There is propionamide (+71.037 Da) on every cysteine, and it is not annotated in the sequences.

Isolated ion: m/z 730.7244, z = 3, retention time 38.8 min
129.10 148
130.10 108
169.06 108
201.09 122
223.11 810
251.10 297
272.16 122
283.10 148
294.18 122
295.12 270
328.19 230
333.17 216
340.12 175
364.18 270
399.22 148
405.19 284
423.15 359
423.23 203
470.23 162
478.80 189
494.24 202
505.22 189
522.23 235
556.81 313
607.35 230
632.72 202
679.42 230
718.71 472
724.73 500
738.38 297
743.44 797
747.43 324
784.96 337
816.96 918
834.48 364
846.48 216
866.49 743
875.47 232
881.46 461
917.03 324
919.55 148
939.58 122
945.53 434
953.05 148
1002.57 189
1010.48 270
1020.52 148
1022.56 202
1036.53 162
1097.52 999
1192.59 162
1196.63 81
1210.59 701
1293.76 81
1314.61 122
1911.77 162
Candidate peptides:
#1 EGNGTVM[Oxidation]GAELRIVLSTLGEK, probability 90%
Modifications: oxidation on M7; Molecular formula: C92H160N26O33S; Calculated mass: 2189.1362 Da; Precursor mass error: +6.9 ppm; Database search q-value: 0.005; Precursor neutral mass: 2189.151 Da; Order taken from the database: E1-G2, G8-I13, L15-L18, G19-K21
Explained peaks:
129.10 148 n/a
130.10 108 n/a
169.06 108 b_2-H2O
201.09 122 n/a
223.11 810 n/a
251.10 297 n/a
272.16 122 internal TLG
283.10 148 n/a
294.18 122 n/a
295.12 270 n/a
328.19 230 n/a
333.17 216 y_3
340.12 175 b_4-H2O
364.18 270 n/a
399.22 148 n/a
405.19 284 n/a
423.15 359 n/a
423.23 203 n/a
470.23 162 n/a
478.80 189 n/a
494.24 202 n/a
505.22 189 n/a
522.23 235 n/a
556.81 313 n/a
607.35 230 n/a
632.72 202 n/a
679.42 230 n/a
718.71 472 n/a
724.73 500 prec-H2O³⁺
738.38 297 n/a
743.44 797 y_14²⁺
747.43 324 y_7
784.96 337 y_15-CH4SO²⁺
816.96 918 y_15²⁺
834.48 364 n/a
846.48 216 y_8
866.49 743 y_16²⁺
875.47 232 n/a
881.46 461 n/a
917.03 324 y_17²⁺
919.55 148 n/a
939.58 122 n/a
945.53 434 y_18²⁺
953.05 148 n/a
1002.57 189 y_19²⁺
1010.48 270 n/a
1020.52 148 n/a
1022.56 202 y_20-NH3²⁺
1036.53 162 n/a
1097.52 999 n/a
1192.59 162 n/a
1196.63 81 n/a
1210.59 701 n/a
1293.76 81 n/a
1314.61 122 n/a
1911.77 162 n/a

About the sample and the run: Organism(s): Dicentrarchus labrax. Recorded for this sample: run type: pooled QC. The sample was digested using trypsin. The spectra were recorded on TripleTOF 5600.